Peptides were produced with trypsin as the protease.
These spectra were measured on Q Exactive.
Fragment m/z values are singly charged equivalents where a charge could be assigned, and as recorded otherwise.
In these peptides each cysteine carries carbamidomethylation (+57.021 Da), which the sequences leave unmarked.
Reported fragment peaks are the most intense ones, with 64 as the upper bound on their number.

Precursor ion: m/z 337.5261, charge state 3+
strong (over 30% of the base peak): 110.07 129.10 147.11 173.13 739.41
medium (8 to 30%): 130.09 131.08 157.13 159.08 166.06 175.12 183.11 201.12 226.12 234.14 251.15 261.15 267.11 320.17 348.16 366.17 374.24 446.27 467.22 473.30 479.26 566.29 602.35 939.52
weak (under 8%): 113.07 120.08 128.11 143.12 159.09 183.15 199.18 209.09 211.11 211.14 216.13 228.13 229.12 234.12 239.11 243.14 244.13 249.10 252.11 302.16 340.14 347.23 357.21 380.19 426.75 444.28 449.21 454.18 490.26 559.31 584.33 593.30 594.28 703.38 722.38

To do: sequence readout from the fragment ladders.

Neutral mass 1009.556 Da (precursor m/z 337.5261, 3+).

y-ion series, C-terminus onward, starting at 19.018 (water plus a proton):
y1 147.11: +128.09 = K
y2 261.15: +114.04 = N
y3 374.24: +113.09 = L/I
y4 473.30: +99.06 = V
y5 602.35: +129.05 = E
y6 739.41: +137.06 = H
y8 939.52: +200.11 = possibly L/I + S, or T + V
Intact peptide (MH+) less the final y ion: 71.04 = A

Partial sequence: A[200.11]HEVLNK. I and L are not distinguished.

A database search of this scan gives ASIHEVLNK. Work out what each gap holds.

- SI: calculated 200.116, observed 200.11
Whole peptide: calculated 1009.556 Da, measured 1009.556.

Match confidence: 99%
Identified fragments: 110.07: H immonium, 129.10: y1-H2O+, 130.09: y1-NH3+, 131.08: y2++, 147.11: y1+, 159.08: b2+, 173.13: internal SI-CO, 183.11: internal SI-H2O, 201.12: internal SI, 211.11: internal EV-H2O, 228.13: internal LN, 229.12: internal EV, 239.11: internal HE-CO, 243.14: y2-H2O+, 244.13: y2-NH3+, 249.10: internal HE-H2O, 251.15: internal IH, 261.15: y2+, 267.11: internal HE, 348.16: internal HEV-H2O, 357.21: y3-NH3+, 366.17: internal HEV, 374.24: y3+, 380.19: internal IHE, 426.75: y7++, 467.22: internal SIHE, 473.30: y4+, 479.26: internal IHEV, 584.33: y5-H2O+, 602.35: y5+, 722.38: y6-NH3+, 739.41: y6+, 939.52: y8+